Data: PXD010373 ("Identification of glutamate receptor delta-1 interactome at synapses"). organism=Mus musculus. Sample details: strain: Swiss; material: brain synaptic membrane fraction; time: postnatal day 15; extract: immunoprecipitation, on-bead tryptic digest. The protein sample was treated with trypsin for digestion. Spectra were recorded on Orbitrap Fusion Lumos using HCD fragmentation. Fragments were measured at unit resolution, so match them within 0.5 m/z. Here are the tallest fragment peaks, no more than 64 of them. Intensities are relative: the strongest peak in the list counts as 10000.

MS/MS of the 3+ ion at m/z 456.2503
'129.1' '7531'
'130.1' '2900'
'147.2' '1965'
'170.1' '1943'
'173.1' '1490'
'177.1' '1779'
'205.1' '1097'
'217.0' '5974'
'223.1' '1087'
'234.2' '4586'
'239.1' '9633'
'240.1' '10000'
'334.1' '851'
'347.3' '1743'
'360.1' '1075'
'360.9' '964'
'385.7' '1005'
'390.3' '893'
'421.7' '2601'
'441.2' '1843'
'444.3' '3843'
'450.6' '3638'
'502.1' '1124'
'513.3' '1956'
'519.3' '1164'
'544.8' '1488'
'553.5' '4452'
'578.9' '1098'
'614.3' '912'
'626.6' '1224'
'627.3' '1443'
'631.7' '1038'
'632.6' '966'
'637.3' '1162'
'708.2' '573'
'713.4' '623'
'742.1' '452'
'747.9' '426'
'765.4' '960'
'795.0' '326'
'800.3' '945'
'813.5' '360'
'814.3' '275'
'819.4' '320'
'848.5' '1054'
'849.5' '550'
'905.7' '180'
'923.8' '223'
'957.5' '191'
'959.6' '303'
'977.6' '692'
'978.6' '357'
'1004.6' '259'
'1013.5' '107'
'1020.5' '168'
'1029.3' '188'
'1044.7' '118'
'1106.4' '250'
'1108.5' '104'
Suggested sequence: NFKEEFKPLSK
Assignment confidence: confident, 99%
Competing matches: none close
Modified residues: none
Calculated mass: 1365.7293 Da
Error: -0.1 ppm
Intensity explained: 37%
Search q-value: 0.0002
Organism: Mus musculus
Neutral mass: 1365.729 Da
Stretches of unproven order: F6-K7
Peak annotations:
y1-H2O: 129.1
y1: 147.2
y2: 234.2
y3: 347.3
y6²⁺: 360.1
b3: 390.3
y4: 444.3
parent-H2O³⁺: 450.6
b4: 519.3
y9²⁺: 553.5
y10²⁺: 627.3
y7: 848.5
y7 M+1: 849.5
y8-H2O: 959.6
y8: 977.6
y8 M+1: 978.6
b8: 1020.5